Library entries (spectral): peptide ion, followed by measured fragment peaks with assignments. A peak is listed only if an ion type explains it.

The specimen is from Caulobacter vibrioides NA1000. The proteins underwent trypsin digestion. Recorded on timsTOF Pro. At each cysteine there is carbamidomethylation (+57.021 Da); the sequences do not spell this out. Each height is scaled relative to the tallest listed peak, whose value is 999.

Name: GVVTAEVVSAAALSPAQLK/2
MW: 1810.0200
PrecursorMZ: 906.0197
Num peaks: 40
256.164 84 b3
260.196 57 y2
272.160 61 int. VTA
297.154 92 int. PAQ
300.153 55 int. AEV
302.132 82 int. TAE
329.183 75 int. VSAA
339.202 112 b4-H2O
357.214 92 b4
388.256 77 y3
401.203 232 int. VTAE
410.240 276 b5-H2O
428.250 156 b5
529.297 113 a6
539.283 298 b6-H2O
556.346 999 y5
557.292 658 b6
628.366 160 a7
638.347 253 b7-H2O
643.377 858 y6
656.361 783 b7
727.429 54 a8
737.418 117 b8-H2O
755.428 347 b8
756.460 427 y7
824.450 79 b9-H2O
827.498 367 y8
842.460 160 b9
895.489 191 b10-H2O
898.536 700 y9
913.500 82 b10
969.572 381 y10
984.531 172 b11
1055.569 53 b12
1056.604 865 y11
1137.670 71 y12-H2O
1155.674 543 y12
1254.742 184 y13
1383.782 116 y14
1454.820 56 y15
Assignment confidence: 0.99

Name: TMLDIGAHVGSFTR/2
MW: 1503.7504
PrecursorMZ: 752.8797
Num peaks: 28
205.100 24 a2
233.094 41 b2
346.181 35 b3
360.159 39 int. MLD
437.733 11 y8²⁺
443.196 13 b4-H2O
461.206 125 b4
510.271 22 y4
522.784 98 y10²⁺
546.299 18 a5
556.279 11 b5-H2O
567.288 162 y5
574.287 46 b5
631.306 44 b6
636.841 49 y12²⁺
666.355 178 y6
803.413 120 y7
821.411 12 b8-H2O
839.410 62 b8
874.453 45 y8
913.459 23 y9-H2O
931.473 297 y9
938.485 36 b9
1044.559 70 y10
1159.589 107 y11
1272.668 198 y12
1403.688 78 y13
1504.756 999 p
Assignment confidence: 0.99

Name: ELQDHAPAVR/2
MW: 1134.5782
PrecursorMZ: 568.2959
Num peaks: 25
215.137 21 a2
243.132 23 b2
325.690 39 y6²⁺
345.225 13 y3
353.180 11 b3-H2O
425.247 15 y4-NH3
438.227 75 y8-H2O²⁺
442.275 299 y4
447.235 32 y8²⁺
486.215 26 b4
496.285 20 y5-NH3
503.771 41 y9²⁺
513.312 186 y5
595.284 64 a5
605.268 46 b5-H2O
623.274 32 b5
650.374 90 y6
666.318 22 a6
676.304 46 b6-H2O
677.298 30 b6-NH3
694.311 76 b6
765.399 220 y7
875.436 148 y8-H2O
893.455 116 y8
1135.586 999 p
Assignment confidence: 0.99

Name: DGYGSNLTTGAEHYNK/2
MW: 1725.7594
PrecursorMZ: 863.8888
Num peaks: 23
261.155 16 y2
424.215 21 y3
452.179 18 a5
480.172 14 b5
561.275 68 y4
576.207 13 b6-H2O
577.187 28 b6-NH3
594.220 15 b6
624.317 10 y11²⁺
667.819 19 y12²⁺
690.281 50 b7-NH3
690.318 45 y5
696.334 22 y13²⁺
707.298 111 b7
761.363 13 y6
791.321 15 b8-NH3
818.386 51 y7
919.427 79 y8
1020.473 87 y9
1133.561 46 y10
1247.588 17 y11
1611.748 49 y15
1726.769 999 p
Assignment confidence: 0.99